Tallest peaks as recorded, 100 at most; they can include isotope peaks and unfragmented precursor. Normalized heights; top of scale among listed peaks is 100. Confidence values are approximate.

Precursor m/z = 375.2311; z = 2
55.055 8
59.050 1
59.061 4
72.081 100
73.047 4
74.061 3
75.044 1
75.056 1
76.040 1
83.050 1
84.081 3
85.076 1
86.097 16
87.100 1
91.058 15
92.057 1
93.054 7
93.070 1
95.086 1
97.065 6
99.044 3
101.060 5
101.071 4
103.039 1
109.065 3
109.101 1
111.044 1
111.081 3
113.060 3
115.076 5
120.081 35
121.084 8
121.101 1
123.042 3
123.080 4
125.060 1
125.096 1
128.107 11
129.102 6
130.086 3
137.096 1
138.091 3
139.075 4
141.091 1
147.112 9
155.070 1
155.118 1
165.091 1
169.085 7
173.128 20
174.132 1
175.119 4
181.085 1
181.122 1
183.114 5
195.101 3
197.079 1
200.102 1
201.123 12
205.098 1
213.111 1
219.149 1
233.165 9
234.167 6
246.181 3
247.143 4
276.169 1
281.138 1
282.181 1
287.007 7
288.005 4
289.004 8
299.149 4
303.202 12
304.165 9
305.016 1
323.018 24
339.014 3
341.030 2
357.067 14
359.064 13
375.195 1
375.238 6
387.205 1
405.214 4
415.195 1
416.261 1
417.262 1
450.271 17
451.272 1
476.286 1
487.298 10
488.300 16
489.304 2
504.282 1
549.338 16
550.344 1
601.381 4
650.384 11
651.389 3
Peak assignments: immonium V 72.081, immonium T 74.061, immonium K-NH3 84.081, immonium F 120.081, immonium F 13C 121.084, y1-H2O 129.102, y1-NH3 130.086, y1 147.112, a2 173.128, a2 13C 174.132, b2-H2O 183.114, b2 201.123, int(FG) 205.098, int(VF-CO) 219.149, y2 246.181, int(VF) 247.143, b3-H2O 282.181, y3 303.202, int(VFG) 304.165, int(TVFG) 405.214, y4 450.271, y4 13C 451.272, a5 476.286, b5 504.282, y5 549.338, y5 13C 550.344, y6 650.384, y6 13C 651.389
Leading candidate: VTVFGVK
P(correct): 0.99
Mods: none; Formula: C36H60N8O9; Source protein: Lumazine-binding domain-containing protein (CHLRE_06g296600v5, A8IPC9); Location: 168-174; Observed mass: 748.448 Da

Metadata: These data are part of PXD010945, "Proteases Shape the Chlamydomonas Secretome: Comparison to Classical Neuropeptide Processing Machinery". The sample was prepared from Chlamydomonas reinhardtii. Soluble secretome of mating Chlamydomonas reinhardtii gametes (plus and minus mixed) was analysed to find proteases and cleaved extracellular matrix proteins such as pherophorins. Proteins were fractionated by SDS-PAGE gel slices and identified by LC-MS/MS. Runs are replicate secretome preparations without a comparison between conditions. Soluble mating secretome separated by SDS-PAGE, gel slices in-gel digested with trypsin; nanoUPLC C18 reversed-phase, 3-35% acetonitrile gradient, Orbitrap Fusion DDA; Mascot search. Sample conditions: material: soluble secretome of mating gametes; extract: SDS-PAGE gel slice, tryptic digest. enzyme=trypsin. Instrument = Orbitrap Fusion.